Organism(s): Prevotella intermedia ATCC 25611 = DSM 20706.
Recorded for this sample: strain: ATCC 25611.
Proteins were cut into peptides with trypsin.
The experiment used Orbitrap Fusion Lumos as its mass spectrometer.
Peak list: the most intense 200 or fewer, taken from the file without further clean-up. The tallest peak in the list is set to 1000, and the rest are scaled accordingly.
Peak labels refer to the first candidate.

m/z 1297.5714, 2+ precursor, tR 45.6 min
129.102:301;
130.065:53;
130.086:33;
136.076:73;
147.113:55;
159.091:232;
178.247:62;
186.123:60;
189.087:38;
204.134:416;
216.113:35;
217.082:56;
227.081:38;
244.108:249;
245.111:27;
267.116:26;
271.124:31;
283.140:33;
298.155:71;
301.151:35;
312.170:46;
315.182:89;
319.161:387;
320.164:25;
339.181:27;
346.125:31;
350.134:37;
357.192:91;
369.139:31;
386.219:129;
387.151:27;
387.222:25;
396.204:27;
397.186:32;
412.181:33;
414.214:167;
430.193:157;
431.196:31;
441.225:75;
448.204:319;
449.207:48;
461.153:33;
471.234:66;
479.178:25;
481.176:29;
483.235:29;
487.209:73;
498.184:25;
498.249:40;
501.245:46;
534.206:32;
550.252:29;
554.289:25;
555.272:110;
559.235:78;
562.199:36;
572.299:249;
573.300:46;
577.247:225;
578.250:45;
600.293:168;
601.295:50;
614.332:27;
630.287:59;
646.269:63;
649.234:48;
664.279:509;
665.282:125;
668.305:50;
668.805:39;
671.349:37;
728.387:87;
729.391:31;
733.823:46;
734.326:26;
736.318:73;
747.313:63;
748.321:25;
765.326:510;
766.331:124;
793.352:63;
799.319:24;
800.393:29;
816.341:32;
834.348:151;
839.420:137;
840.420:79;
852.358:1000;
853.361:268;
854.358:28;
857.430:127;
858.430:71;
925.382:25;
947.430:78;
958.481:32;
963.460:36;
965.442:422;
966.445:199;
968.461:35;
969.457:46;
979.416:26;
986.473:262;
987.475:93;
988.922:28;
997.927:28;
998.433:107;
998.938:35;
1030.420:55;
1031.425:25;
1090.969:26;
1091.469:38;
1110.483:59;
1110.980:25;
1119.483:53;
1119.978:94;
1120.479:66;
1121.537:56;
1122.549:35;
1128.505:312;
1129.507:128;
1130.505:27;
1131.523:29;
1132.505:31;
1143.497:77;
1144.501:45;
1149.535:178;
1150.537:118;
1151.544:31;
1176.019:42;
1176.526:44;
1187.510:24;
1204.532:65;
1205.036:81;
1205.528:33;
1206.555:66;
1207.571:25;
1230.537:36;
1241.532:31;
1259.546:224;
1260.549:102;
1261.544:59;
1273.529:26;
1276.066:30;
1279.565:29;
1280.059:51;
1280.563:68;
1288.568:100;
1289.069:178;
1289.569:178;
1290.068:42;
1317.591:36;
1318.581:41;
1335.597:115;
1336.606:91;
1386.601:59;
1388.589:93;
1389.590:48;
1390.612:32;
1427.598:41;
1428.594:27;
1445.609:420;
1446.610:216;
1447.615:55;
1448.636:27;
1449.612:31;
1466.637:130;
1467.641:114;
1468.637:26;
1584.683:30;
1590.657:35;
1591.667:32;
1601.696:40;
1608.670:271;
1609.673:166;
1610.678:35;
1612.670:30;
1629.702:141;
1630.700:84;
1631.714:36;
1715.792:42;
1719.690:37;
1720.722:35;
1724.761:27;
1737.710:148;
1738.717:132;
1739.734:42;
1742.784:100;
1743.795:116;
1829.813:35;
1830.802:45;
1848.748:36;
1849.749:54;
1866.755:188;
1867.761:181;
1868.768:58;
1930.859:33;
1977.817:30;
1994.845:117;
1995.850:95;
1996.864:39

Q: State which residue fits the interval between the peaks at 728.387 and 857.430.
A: The gap is 129.043, which matches glutamate (E), residue mass 129.043.

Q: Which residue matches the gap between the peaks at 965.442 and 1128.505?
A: The difference is 163.063, which corresponds to tyrosine (Y), residue mass 163.063.

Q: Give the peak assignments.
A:
147.11: y1
204.13: y2
319.16: y3
448.20: y4
577.25: y5
664.28: y6
765.33: y7
852.36: y8
965.44: y9
1128.51: y10
1259.55: y11
1388.59: y12
1445.61: y13
1608.67: y14
1737.71: y15
1866.76: y16
1994.85: y17
997.93: y17²⁺
1090.97: y18²⁺
1119.48: y19²⁺
1176.02: y20²⁺
1204.53: y21²⁺
244.11: b2
357.19: b3
414.21: b4
600.29: b5
728.39: b6
857.43: b7
986.47: b8
1149.54: b9
1206.56: b10
1335.60: b11
668.31: b11²⁺
1466.64: b12
733.82: b12²⁺
1629.70: b13
1742.78: b14
1829.81: b15
1930.86: b16
129.10: y1-H2O
130.09: y1-NH3
186.12: y2-H2O
301.15: y3-H2O
430.19: y4-H2O
559.24: y5-H2O
646.27: y6-H2O
747.31: y7-H2O
834.35: y8-H2O
947.43: y9-H2O
1241.53: y11-H2O
1427.60: y13-H2O
1590.66: y14-H2O
1719.69: y15-H2O
1848.75: y16-H2O
1977.82: y17-NH3
988.92: y17-H2O²⁺
339.18: b3-H2O
396.20: b4-H2O
839.42: b7-H2O
968.46: b8-H2O
1131.52: b9-H2O
1132.51: b9-NH3
1317.59: b11-H2O
1318.58: b11-NH3
1448.64: b12-H2O
1449.61: b12-NH3
1612.67: b13-NH3
1724.76: b14-H2O
216.11: a2
386.22: a4
572.30: a5
958.48: a8
1121.54: a9
1288.57: precursor-H2O²⁺
1289.07: precursor-NH3²⁺
189.09: ST internal
217.08: SE internal
315.18: WK internal
346.13: SEE internal
350.13: EYG internal
461.15: SEED internal
479.18: EEYG internal
481.18: YGEM internal
501.25: GWKE internal
550.25: KEEY internal
136.08: immonium Y
159.09: immonium W
245.11: b2 13C
320.16: y3 13C
387.22: a4 13C
431.20: y4-H2O 13C
449.21: y4 13C
573.30: a5 13C
578.25: y5 13C
601.30: b5 13C
665.28: y6 13C
668.81: b11²⁺ 13C
729.39: b6 13C
734.33: b12²⁺ 13C
748.32: y7-H2O 13C
766.33: y7 13C
840.42: b7-H2O 13C
853.36: y8 13C
854.36: y8 13C2
858.43: b7 13C
966.45: y9 13C
987.48: b8 13C
1091.47: y18²⁺ 13C
1119.98: y19²⁺ 13C
1120.48: y19²⁺ 13C2
1122.55: a9 13C
1129.51: y10 13C
1130.51: y10 13C2
1150.54: b9 13C
1151.54: b9 13C2
1176.53: y20²⁺ 13C
1205.04: y21²⁺ 13C
1205.53: y21²⁺ 13C2
1260.55: y11 13C
1261.54: y11 13C2
1289.57: precursor-NH3²⁺ 13C
1290.07: precursor-NH3²⁺ 13C2
1336.61: b11 13C
1389.59: y12 13C
1428.59: y13-H2O 13C
1446.61: y13 13C
1447.62: y13 13C2
1467.64: b12 13C
1468.64: b12 13C2
1591.67: y14-H2O 13C
1609.67: y14 13C
1610.68: y14 13C2
1630.70: b13 13C
1631.71: b13 13C2
1738.72: y15 13C
1739.73: y15 13C2
1743.80: b14 13C
1830.80: b15 13C
1849.75: y16-H2O 13C
1867.76: y16 13C
1868.77: y16 13C2
1995.85: y17 13C
1996.86: y17 13C2

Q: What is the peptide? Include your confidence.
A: WGLGWKEEYGEMYLSTSEEDGK (confidence 99%)

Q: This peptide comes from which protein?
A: Lipocalin-like domain-containing protein (CTM50_11430, A0A246ESX7), residues 107 to 128; the same sequence is also encoded elsewhere (other genes: 4).

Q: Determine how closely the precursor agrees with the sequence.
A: The theoretical m/z is 1297.5732, which gives an error of -1.4 ppm.

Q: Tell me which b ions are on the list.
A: b2, b3, b4, b5, b6, b7, b8, b9, b10, b11, b12, b13, b14, b15 and b16.